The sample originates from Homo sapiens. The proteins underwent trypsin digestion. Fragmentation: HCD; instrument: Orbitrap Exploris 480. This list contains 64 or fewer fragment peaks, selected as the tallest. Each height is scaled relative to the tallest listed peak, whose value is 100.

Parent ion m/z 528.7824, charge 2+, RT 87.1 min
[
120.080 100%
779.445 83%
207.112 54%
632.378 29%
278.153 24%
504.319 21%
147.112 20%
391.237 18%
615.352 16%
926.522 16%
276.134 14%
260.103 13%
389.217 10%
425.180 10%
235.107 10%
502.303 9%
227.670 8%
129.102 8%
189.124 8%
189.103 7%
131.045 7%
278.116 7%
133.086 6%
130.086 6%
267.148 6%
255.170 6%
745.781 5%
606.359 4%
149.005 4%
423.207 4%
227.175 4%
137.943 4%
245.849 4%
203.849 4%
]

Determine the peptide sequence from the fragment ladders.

Precursor at m/z 528.7824 and 2+, hence neutral mass 1055.550 Da.

Starting from water plus a proton (19.018), the y series reads from the C-terminus:
y1 147.112: +128.094 = K
y2 278.153: +131.041 = M
y3 391.237: +113.084 = L/I
y4 504.319: +113.082 = L/I
y5 632.378: +128.059 = Q
y6 779.445: +147.067 = F
y7 926.522: +147.077 = F
Step from the last y ion to MH+: 130.04 = S with the terminal +43.01

b series, reading in from the N-terminus, initial value a proton (1.007):
b1 131.045: +130.038 = S with the terminal +43.01
b2 278.116: +147.071 = F
b3 425.180: +147.064 = F

Record: peptide (+43.01)-SFFQLLMK, matched; mass 1055.547 Da, calculated. Caveat: nothing in these steps tells L from I.

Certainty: 90%
Explained peaks: imm F 120.080; y1-H2O 129.102; y1-NH3 130.086; b1 131.045; y1 147.112; int LL 227.175; b2-H2O 260.103; int FQ 276.134; b2 278.116; y2 278.153; int FQL 389.217; y3 391.237; b3 425.180; int FQLL 502.303; y4 504.319; y5-NH3 615.352; y5 632.378; y6 779.445; y7 926.522